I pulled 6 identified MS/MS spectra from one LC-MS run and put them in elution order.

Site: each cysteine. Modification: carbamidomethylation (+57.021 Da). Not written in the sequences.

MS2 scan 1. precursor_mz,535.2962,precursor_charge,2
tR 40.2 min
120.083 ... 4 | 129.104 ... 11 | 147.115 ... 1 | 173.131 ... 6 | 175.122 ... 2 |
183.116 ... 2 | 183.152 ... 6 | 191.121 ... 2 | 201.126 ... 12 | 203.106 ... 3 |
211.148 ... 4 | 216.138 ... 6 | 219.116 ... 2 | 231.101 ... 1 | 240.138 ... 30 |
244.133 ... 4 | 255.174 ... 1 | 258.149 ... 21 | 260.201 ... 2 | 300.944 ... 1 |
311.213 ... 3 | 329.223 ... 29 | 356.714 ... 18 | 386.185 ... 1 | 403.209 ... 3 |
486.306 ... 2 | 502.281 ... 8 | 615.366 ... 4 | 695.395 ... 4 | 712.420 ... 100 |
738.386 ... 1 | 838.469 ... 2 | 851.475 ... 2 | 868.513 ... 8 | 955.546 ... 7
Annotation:
  147.12 y1
  260.20 y2
  738.39 y6
  851.48 y7
  219.12 b2
  129.10 y1-H2O
  191.12 a2
  120.08 imm. F
Candidate sequences:
#1 FALDHPEIK - strong, 90%
Elemental formula: C50H76N12O14
Bond coverage: 4 of 8
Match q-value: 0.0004

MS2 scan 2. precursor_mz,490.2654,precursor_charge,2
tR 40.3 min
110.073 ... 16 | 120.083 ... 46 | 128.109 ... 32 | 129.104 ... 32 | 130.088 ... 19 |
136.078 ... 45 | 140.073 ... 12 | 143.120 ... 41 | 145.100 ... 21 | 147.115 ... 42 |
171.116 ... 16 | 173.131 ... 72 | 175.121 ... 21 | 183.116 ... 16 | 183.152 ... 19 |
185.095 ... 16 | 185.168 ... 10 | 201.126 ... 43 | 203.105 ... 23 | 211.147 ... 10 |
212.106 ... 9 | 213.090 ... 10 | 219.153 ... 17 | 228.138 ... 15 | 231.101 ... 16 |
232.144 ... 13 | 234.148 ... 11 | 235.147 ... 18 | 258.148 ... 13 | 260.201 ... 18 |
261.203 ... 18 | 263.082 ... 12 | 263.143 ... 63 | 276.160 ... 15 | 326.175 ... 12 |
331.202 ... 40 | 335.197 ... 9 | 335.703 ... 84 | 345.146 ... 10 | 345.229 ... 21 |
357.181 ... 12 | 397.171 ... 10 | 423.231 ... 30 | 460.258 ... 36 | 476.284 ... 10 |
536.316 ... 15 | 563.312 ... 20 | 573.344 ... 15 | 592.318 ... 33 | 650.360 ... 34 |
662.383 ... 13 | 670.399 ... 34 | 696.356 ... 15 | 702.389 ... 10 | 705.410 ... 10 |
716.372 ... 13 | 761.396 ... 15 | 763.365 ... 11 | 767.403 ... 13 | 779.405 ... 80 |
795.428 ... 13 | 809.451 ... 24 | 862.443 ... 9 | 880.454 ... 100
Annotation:
  147.12 y1
  276.16 y2
  423.23 y3
  536.32 y4
  650.36 y5
  779.41 y6
  880.45 y7
  201.13 b2
  129.10 y1-H2O
  130.09 y1-NH3
  258.15 y2-H2O
  761.40 y6-H2O
  862.44 y7-H2O
  183.12 b2-H2O
  173.13 a2
  345.15 internal TEN
  357.18 internal ENL
  120.08 imm. F
Candidate sequences:
#1 VTENLFEK - very strong, 99%
Elemental formula: C44H70N10O15
Bond coverage: 7 of 7
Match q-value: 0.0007
Source protein: Endonuclease III (nth, A0A2X0QIR4)

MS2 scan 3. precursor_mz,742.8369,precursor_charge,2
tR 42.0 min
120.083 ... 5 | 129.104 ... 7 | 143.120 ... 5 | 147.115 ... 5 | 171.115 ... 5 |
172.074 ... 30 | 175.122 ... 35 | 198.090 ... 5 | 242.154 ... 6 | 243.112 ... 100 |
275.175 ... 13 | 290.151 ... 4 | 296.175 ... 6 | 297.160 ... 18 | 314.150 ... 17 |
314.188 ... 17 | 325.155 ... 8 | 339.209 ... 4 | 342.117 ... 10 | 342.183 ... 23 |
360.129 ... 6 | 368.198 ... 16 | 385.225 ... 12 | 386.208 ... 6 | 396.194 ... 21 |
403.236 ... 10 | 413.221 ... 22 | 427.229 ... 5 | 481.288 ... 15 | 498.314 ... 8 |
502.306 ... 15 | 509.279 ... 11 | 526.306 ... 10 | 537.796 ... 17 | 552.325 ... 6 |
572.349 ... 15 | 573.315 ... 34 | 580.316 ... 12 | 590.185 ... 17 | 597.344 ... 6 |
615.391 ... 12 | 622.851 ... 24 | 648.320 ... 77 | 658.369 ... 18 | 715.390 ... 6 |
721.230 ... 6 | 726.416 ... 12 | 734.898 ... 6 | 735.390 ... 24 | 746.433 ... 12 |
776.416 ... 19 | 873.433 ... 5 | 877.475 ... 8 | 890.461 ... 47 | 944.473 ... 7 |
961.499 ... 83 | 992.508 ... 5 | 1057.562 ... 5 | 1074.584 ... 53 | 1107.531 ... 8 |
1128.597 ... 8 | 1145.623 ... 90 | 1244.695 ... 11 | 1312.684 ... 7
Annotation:
  147.12 y1
  275.18 y3
  403.24 y4
  502.31 y5
  615.39 y6
  746.43 y7
  877.48 y8
  992.51 y9
  1107.53 y10
  129.10 y1-H2O
  385.23 y4-H2O
  386.21 y4-NH3
  360.13 b3-H2O
  590.19 b5-H2O
  721.23 b6-H2O
Candidate sequences:
#1 ETM[Oxidation]DDMMIVQGAK - strong, 90%
Elemental formula: C59H101N15O23S3
Bond coverage: 9 of 12
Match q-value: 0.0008
Source protein: Demethylmenaquinone methyltransferase (menG, A0A1D2JWW0)

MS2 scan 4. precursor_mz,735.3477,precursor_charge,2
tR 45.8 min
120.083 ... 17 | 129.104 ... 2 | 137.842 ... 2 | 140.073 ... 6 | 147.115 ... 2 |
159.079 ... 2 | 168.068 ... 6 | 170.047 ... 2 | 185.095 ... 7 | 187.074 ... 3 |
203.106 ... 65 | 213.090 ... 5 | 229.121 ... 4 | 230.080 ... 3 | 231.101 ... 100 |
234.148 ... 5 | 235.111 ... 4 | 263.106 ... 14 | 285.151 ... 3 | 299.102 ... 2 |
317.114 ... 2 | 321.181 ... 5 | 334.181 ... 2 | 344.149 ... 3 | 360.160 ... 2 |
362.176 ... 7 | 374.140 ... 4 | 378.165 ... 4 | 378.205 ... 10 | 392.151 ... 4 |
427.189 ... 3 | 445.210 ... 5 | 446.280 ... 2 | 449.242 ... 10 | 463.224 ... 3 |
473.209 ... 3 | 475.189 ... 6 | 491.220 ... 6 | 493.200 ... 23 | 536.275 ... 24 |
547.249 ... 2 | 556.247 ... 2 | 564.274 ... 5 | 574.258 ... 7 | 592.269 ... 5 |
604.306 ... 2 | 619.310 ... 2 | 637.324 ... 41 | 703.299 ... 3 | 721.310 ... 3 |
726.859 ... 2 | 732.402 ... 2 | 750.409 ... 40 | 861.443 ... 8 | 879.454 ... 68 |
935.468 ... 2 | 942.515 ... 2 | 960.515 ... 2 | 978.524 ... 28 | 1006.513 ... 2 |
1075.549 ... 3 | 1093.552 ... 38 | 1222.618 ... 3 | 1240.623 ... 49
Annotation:
  446.28 y4
  935.47 y8
  1006.51 y9
  1240.62 y11
  230.08 b2
  317.11 b3
  942.52 y9-CH4SO
  1222.62 y11-H2O
  299.10 b3-H2O
  120.08 imm. F
Candidate sequences:
#1 DNSFAM[Oxidation]NDISALR - strong, 90%
Elemental formula: C60H96N18O23S
Bond coverage: 5 of 12
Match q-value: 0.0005
Apparently also in the isolation window: TEFDVELTSAGSSK (2+), giving y1 147.12, b2 231.10, y2 234.15, y3 321.18, y4 378.21, y5 449.24, b4 493.20, y6 536.28, b5 592.27, y7 637.32, b6 721.31, y8 750.41, y9 879.45, y10 978.52, y11 1093.55

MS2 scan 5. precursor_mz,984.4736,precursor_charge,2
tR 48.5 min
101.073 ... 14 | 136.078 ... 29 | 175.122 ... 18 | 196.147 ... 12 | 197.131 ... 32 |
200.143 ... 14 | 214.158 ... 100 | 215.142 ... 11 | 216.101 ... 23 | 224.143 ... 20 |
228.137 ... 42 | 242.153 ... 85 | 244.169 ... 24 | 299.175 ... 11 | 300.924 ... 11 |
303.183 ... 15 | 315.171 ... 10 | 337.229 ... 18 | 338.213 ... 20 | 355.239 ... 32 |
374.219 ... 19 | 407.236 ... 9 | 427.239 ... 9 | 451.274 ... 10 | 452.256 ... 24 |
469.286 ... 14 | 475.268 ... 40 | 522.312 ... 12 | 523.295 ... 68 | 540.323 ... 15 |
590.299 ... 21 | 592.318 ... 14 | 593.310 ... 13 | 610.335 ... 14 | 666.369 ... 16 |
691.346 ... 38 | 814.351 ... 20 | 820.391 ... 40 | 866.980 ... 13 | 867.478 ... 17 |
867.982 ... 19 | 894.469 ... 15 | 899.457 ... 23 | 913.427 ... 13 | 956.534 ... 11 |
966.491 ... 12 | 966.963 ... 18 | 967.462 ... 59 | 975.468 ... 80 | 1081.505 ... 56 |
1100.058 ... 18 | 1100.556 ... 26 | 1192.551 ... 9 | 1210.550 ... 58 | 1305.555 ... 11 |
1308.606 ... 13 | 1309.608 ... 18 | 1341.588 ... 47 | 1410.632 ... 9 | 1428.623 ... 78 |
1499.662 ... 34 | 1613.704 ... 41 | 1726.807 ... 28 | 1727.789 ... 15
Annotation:
  175.12 y1
  303.18 y2
  374.22 y3
  475.27 y4
  590.30 y5
  691.35 y6
  820.39 y7
  967.46 y8
  1081.51 y9
  1210.55 y10
  1341.59 y11
  1428.62 y12
  1499.66 y13
  1613.70 y14
  1726.81 y15
  242.15 b2
  355.24 b3
  469.29 b4
  540.32 b5
  1192.55 y10-H2O
  224.14 b2-H2O
  337.23 b3-H2O
  338.21 b3-NH3
  451.27 b4-H2O
  452.26 b4-NH3
  522.31 b5-H2O
  523.30 b5-NH3
  101.07 a1
  214.16 a2
  975.47 precursor-H2O^2
  200.14 internal LN-CO
  228.14 internal LN
  299.18 internal LNA
Candidate sequences:
#1 QILNASMENFETDTAQR - very strong, 99%
Elemental formula: C81H130N24O31S
Bond coverage: 15 of 16
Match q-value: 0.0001

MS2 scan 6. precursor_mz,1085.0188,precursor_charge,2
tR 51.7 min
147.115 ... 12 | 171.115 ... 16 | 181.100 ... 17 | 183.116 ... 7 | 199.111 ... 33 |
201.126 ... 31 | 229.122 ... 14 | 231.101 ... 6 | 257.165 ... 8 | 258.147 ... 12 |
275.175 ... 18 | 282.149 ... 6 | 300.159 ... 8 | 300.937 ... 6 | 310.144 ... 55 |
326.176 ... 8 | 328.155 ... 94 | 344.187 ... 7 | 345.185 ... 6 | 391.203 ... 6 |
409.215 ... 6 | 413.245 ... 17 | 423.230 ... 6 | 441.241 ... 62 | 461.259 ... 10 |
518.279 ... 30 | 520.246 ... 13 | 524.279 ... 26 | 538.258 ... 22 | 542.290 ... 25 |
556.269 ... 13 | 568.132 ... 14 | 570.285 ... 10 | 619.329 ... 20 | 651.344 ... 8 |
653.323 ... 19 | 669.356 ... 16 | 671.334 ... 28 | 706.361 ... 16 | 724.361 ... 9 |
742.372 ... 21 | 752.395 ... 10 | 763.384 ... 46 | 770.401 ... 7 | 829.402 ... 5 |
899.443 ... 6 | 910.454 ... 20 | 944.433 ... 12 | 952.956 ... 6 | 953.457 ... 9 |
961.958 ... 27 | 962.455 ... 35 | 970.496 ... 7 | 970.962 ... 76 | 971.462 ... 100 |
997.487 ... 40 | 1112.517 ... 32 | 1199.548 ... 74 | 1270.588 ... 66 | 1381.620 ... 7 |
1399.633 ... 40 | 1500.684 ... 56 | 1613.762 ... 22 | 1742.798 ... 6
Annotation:
  147.12 y1
  275.18 y2
  461.26 y3
  518.28 y4
  619.33 y5
  706.36 y6
  763.38 y7
  910.45 y8
  997.49 y9
  1112.52 y10
  1199.55 y11
  1270.59 y12
  1399.63 y13
  1500.68 y14
  1613.76 y15
  1742.80 y16
  970.96 y18^2
  229.12 b2
  326.18 b3
  556.27 b5
  669.36 b6
  770.40 b7
  899.44 b8
  970.50 b9
  257.17 y2-H2O
  258.15 y2-NH3
  1381.62 y13-H2O
  961.96 y18-H2O^2
  962.46 y18-NH3^2
  409.22 b4-H2O
  538.26 b5-H2O
  651.34 b6-H2O
  752.40 b7-H2O
  201.13 a2
  171.12 internal PT-CO
  181.10 internal PT-H2O
  199.11 internal PT
  231.10 internal TE
  310.14 internal PTE-H2O
  328.16 internal PTE
  344.19 internal TEL
  441.24 internal PTEL
  542.29 internal PTELT
  671.33 internal PTELTE
  971.46 y18^2 isotope
Candidate sequences:
#1 EVPTELTEASDSFGSTGWQK - very strong, 99%
Elemental formula: C94H141N23O36
Bond coverage: 18 of 19
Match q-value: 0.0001

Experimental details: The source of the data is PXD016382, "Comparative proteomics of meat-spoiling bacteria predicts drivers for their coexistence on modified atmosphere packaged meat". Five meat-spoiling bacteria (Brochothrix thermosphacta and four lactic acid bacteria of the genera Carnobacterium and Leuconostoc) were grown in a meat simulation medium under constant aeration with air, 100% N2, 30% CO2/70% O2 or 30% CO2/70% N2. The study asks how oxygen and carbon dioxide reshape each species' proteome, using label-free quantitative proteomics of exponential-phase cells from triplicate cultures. Conditions of this sample: material: bacterial cells; medium: meat simulation medium; time: exponential growth phase. Enzyme used for proteolysis: trypsin. For these measurements the instrument was Q Exactive HF-X and fragmentation was done by HCD.